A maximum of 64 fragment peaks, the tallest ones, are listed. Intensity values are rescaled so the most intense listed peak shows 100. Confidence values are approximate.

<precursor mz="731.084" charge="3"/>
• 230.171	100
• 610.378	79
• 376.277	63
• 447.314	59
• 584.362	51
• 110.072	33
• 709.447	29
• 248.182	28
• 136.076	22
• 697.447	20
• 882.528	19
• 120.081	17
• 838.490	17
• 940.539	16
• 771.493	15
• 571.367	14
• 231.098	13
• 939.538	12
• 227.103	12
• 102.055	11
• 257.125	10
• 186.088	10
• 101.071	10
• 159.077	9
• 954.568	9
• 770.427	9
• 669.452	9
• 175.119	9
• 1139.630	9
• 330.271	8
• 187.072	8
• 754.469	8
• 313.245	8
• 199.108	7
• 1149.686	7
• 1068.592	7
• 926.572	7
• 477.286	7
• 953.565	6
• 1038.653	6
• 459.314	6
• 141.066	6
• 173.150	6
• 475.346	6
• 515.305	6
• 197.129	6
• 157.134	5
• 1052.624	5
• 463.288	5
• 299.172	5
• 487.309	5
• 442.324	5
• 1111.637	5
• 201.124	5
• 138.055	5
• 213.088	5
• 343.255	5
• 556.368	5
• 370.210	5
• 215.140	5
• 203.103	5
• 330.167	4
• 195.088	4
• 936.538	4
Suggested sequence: GEPEK[+229.1629]LGQALTEVYAK[+229.1629]
Reliability: secure, 99%
Other candidates: none in contention
PTMs: a TMT 6/10/11-plex tag on K5 and a TMT 6/10/11-plex tag on K16 | Molecular formula: C93[13C]8H165N21[15N]2O30 | Monoisotopic mass: 2190.2302 Da | Matched intensity: 66% | Taxon: Homo sapiens | Measured neutral mass: 2190.230 Da | Order not shown by the fragments: G1-E2, E4-K5, L6-G7
Labelled peaks: 230.171 -> whole tag; 610.378 -> y3+; 376.277 -> y1+; 447.314 -> y2+; 584.362 -> int PEK[+229.1629]; 709.447 -> y4+; 136.076 -> immonium Y; 697.447 -> int PEK[+229.1629]L; 882.528 -> int PEK[+229.1629]LGQ; 838.490 -> y5+; 940.539 -> b7+; 939.538 -> y6+; 102.055 -> immonium E; 257.125 -> int GQA; 101.071 -> immonium Q; 159.077 -> a2+; 954.568 -> y13++; 770.427 -> b5+; 1139.630 -> b9+; 187.072 -> b2+; 754.469 -> int PEK[+229.1629]LG; 1068.592 -> b8+; 1052.624 -> y7+; 299.172 -> int LGQ; 1111.637 -> a9+; 370.210 -> int LGQA; 330.167 -> int TEV

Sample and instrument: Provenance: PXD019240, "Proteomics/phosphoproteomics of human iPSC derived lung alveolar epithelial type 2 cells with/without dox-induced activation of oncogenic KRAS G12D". The material is from Homo sapiens. Sample details: strain: iPSC line with NKX2-1 GFP and SFTPC tdTomato reporters; material: iPSC-derived alveolar epithelial type 2 cells; genotype: doxycycline-inducible KRAS G12D in AAVS1; extract: whole proteome; tmt mix: doxycycline vs vehicle. Digested with trypsin. Tandem mass spectra were obtained on Q Exactive HF-X. Where isotope peaks gave a fragment's charge, it was converted to its singly charged m/z.